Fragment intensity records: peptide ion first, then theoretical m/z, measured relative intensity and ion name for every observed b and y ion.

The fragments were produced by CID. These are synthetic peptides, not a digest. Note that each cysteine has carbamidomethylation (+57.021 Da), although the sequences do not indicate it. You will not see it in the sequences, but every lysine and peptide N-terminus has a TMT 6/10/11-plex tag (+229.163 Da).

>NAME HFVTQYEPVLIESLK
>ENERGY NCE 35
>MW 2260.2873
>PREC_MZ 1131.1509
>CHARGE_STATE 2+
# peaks
367.229; 318 (b1)
376.276; 659 (y1)
489.360; 205 (y2)
514.298; 636 (b2)
567.793; 45 (b7(2+))
576.392; 682 (y3)
613.366; 1000 (b3)
616.319; 114 (b8(2+))
628.887; 68 (y9(2+))
665.853; 45 (b9(2+))
705.434; 568 (y4)
710.418; 91 (y10(2+))
714.414; 318 (b4)
722.395; 68 (b10(2+))
774.448; 23 (y11(2+))
778.937; 91 (b11(2+))
818.518; 568 (y5)
842.472; 773 (b5)
843.459; 386 (b12(2+))
886.975; 45 (b13(2+))
931.603; 500 (y6)
943.517; 68 (b14(2+))
1005.536; 1000 (b6)
1030.671; 136 (y7)
1134.578; 364 (b7)
1231.631; 182 (b8)
1256.766; 568 (y9)
1330.699; 455 (b9)
1419.830; 841 (y10)
1443.783; 295 (b10)
1547.888; 250 (y11)
1556.867; 227 (b11)
1648.936; 909 (y12)
1685.910; 318 (b12)
1748.004; 432 (y13)
1772.942; 23 (b13)
1886.026; 136 (b14)
1895.073; 341 (y14)

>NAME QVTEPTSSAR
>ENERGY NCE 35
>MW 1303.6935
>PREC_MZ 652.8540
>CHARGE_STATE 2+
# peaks
246.156; 20 (y2)
333.188; 20 (y3)
358.229; 450 (b1)
420.220; 50 (y4)
457.297; 250 (b2)
521.268; 30 (y5)
558.345; 220 (b3)
618.321; 1000 (y6)
687.387; 930 (b4)
747.363; 90 (y7)
784.440; 20 (b5)
848.411; 430 (y8)
885.488; 100 (b6)
947.479; 490 (y9)
972.520; 70 (b7)
1059.552; 70 (b8)
1130.589; 110 (b9)

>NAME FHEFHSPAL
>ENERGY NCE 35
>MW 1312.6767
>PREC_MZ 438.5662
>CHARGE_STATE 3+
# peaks
132.102; 30 (y1)
257.652; 40 (b2(2+))
300.192; 30 (y3)
322.174; 20 (b3(2+))
377.239; 10 (b1)
387.224; 20 (y4)
400.701; 100 (y7(2+))
464.237; 70 (b5(2+))
507.753; 90 (b6(2+))
514.298; 20 (b2)
556.280; 30 (b7(2+))
591.798; 1000 (b8(2+))

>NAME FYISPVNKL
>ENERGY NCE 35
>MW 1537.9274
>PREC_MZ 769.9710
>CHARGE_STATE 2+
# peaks
377.239; 370 (b1)
489.360; 100 (y2)
540.302; 700 (b2)
603.403; 220 (y3)
653.386; 680 (b3)
702.471; 50 (y4)
704.424; 570 (b8(2+))
740.418; 590 (b4)
799.524; 780 (y5)
886.556; 1000 (y6)
936.539; 90 (b6)
999.640; 440 (y7)
1050.582; 70 (b7)
1162.703; 420 (y8)

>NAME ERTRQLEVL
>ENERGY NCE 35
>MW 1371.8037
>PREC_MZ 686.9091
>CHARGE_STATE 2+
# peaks
359.213; 133 (b1)
360.213; 22 (y3)
379.232; 44 (y6(2+))
386.735; 89 (b4(2+))
450.764; 156 (b5(2+))
473.297; 67 (y4)
507.306; 133 (b6(2+))
507.806; 533 (y8(2+))
515.314; 89 (b2)
571.828; 956 (b7(2+))
601.356; 67 (y5)
616.362; 22 (b3)
621.362; 1000 (b8(2+))
757.457; 67 (y6)
772.463; 89 (b4)
858.504; 133 (y7)
1014.605; 111 (y8)